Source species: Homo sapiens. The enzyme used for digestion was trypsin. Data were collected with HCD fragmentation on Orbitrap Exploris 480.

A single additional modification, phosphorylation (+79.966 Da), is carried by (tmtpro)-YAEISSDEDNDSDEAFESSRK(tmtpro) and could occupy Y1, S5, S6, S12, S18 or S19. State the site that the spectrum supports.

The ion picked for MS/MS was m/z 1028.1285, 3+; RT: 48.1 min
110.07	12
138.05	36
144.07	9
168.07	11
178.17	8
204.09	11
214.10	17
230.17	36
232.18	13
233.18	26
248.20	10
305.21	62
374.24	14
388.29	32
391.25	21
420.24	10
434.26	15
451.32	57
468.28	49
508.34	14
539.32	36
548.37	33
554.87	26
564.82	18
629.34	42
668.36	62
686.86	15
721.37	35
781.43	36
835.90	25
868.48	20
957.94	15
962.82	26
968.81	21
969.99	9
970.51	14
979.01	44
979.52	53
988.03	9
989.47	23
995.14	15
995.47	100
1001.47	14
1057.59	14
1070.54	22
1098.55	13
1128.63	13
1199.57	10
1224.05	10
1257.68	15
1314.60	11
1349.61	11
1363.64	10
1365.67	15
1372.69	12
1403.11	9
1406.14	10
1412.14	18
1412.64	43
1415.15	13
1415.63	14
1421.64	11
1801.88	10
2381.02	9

The modification resides on S12; written in full, (tmtpro)-YAEISSDEDNDS(ph)DEAFESSRK(tmtpro). b7 at 1070.54, b8 at 1199.57 and b9 at 1314.60 can be explained by S12 but not by S6. Fits S12, not S18: y4++ at 391.25, y7++ at 564.82 and y8++ at 629.34. Checked against b5 at 868.48, b7 at 1070.54 and b9 at 1314.60: S12 fits, no fit for S5.

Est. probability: 99%
What each peak is: cleaved tag at 305.21 | y4++ at 391.25 | y1 at 451.32 | b1 at 468.28 | b2 at 539.32 | y7++ at 564.82 | y8++ at 629.34 | b3 at 668.36 | y9++ at 686.86 | y10-H3PO4++ at 721.37 | b4 at 781.43 | y12-H3PO4++ at 835.90 | b5 at 868.48 | y14-H3PO4++ at 957.94 | p-H3PO4+++ at 995.47 | y6 at 1057.59 | b7 at 1070.54 | y7 at 1128.63 | b8 at 1199.57 | y8 at 1257.68 | b9 at 1314.60 | y9 at 1372.69